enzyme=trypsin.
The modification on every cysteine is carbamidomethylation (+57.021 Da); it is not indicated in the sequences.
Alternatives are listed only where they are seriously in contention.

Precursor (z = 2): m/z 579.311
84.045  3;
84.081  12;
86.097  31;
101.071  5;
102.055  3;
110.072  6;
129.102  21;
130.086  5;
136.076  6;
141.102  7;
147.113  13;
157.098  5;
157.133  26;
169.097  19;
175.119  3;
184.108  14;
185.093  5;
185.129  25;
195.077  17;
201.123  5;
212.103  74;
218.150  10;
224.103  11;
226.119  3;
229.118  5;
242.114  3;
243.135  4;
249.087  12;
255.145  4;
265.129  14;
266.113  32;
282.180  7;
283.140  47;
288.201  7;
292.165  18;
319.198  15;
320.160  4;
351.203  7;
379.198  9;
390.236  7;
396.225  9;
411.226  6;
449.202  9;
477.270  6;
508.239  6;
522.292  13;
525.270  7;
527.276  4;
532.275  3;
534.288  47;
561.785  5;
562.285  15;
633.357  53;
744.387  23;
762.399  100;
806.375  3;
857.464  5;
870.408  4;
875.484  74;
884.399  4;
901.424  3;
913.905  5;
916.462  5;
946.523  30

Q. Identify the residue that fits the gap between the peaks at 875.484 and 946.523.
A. Taking the difference yields 71.039, in agreement with alanine (A), residue mass 71.037.

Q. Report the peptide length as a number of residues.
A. The peptide is 12 residues long.

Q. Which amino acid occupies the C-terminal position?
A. Lysine [K].

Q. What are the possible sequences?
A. NPAIEVGSATAK, probability 99%

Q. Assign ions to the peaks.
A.
ion	m/z
imm E-H2O	84.045
imm K-NH3	84.081
imm L/I	86.097
imm E	102.055
y1-H2O	129.102
y1-NH3	130.086
internal-PA-CO	141.102
y1	147.113
internal-VG	157.098
internal-AI-CO	157.133
internal-PA	169.097
a2	184.108
internal-AI	185.129
b2-NH3	195.077
y2-NH3	201.123
b2	212.103
y2	218.150
internal-EV	229.118
internal-IE	243.135
a3	255.145
b3-H2O	265.129
b3-NH3	266.113
internal-PAI	282.180
b3	283.140
y3	319.198
b4-NH3	379.198
y4	390.236
b4	396.225
internal-PAIE	411.226
y5	477.270
b5-NH3	508.239
y11++	522.292
b5	525.270
y6	534.288
y7	633.357
y8-H2O	744.387
y8	762.399
y9	875.484
y10	946.523

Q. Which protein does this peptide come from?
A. chitin synthase (SMACR_01800, A0A8S9A744), residues 498 to 509.

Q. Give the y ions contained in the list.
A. y1, y2, y3, y4, y5, y6, y7, y8, y9, y10 and y11.